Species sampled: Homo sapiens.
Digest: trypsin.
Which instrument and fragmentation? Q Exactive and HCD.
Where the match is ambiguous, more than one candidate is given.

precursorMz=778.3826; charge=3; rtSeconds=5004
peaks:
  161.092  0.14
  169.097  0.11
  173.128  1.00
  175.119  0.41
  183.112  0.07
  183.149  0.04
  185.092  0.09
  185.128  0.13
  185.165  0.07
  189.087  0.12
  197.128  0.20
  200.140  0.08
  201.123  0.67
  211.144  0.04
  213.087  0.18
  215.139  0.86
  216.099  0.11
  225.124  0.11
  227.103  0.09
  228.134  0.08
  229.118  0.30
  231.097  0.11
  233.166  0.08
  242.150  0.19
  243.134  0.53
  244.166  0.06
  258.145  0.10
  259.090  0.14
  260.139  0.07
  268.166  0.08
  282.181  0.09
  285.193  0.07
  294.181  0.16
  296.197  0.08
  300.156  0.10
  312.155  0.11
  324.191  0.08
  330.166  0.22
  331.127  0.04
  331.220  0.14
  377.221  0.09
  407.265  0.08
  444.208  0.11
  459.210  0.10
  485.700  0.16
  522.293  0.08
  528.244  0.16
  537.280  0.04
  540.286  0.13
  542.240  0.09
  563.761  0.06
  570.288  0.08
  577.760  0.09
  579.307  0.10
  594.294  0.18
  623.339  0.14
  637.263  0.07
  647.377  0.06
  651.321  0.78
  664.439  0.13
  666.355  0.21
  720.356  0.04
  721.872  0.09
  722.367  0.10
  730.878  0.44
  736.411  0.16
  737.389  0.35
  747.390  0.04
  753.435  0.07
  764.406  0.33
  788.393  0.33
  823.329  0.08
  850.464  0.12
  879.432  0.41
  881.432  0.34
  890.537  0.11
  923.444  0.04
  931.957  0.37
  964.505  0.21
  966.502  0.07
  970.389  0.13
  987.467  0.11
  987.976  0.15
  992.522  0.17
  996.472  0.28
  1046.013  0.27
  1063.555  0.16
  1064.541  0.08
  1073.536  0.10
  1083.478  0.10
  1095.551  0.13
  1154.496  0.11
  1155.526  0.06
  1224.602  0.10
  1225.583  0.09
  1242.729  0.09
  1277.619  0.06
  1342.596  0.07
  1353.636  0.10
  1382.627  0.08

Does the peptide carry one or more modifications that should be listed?
No modifications to list.

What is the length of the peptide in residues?
20 residues.

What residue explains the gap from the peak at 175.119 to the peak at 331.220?
Difference 156.101, in line with arginine (R) (residue mass 156.101).

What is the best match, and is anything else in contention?
EIVETWDESSGSFLPVPERR (high)

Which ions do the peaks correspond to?
y1 (175.119), y2 (331.220), y6 (753.435), y6^2 (377.221), y12^2 (666.355), y13^2 (730.878), y14^2 (788.393), y15^2 (881.432), y16^2 (931.957), y17^2 (996.472), y18^2 (1046.013), b2 (243.134), y4-NH3 (540.286), y6-NH3 (736.411), y13-H2O^2 (721.872), y13-NH3^2 (722.367), y16-NH3^2 (923.444), y17-H2O^2 (987.467), b2-H2O (225.124), b3-H2O (324.191), a2 (215.139), internal-PVP (294.181), internal-VET-H2O (312.155), internal-VET (330.166), internal-LPVP (407.265), y17-H2O^2 M+1 (987.976)

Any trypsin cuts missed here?
1 missed, following R19.